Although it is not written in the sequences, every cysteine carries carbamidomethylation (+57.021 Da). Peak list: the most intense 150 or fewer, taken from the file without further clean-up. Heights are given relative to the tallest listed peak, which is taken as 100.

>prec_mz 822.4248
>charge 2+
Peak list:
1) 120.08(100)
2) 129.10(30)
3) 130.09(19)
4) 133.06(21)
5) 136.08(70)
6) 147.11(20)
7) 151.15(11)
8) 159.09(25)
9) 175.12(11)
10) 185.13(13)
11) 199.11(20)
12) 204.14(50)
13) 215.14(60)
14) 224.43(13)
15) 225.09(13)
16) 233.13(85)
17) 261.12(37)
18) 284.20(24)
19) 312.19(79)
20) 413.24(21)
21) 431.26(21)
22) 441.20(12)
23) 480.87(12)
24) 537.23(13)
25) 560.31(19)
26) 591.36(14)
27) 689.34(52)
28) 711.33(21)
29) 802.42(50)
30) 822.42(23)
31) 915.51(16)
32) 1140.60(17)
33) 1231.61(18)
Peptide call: [Formyl]-VALTDNSIIEENLGK [good, 90%]
Modifications: formylation on the N-terminus
Mass error: -3.9 ppm
Matched intensity: 53%
From protein: 60S ribosomal protein L7 (SMACR_02108, A0A8S8ZG88)
Species: Sordaria macrospora
Measured neutral mass: 1642.835 Da
Fragment ions: b3 = 312.19, internal-LT = 215.14, y6 = 689.34, y7 = 802.42, y2 = 204.14, y1-H2O = 129.10, a3 = 284.20, b4 = 413.24, b7-H2O = 711.33, y4 = 431.26, y1 = 147.11, b2 = 199.11, y1-NH3 = 130.09, y5 = 560.31, y11 = 1231.61, y8 = 915.51, internal-AL = 185.13

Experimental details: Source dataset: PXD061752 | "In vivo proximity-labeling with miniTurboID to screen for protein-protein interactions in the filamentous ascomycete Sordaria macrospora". Taxonomy: Sordaria macrospora. Experimental condition: material: mycelium, biotin affinity-enriched proteins; medium: Biomalt maize medium. Digestion was done with trypsin. Data acquired on Q Exactive HF. Fragment peaks have been charge-reduced to 1+ wherever their charge could be determined.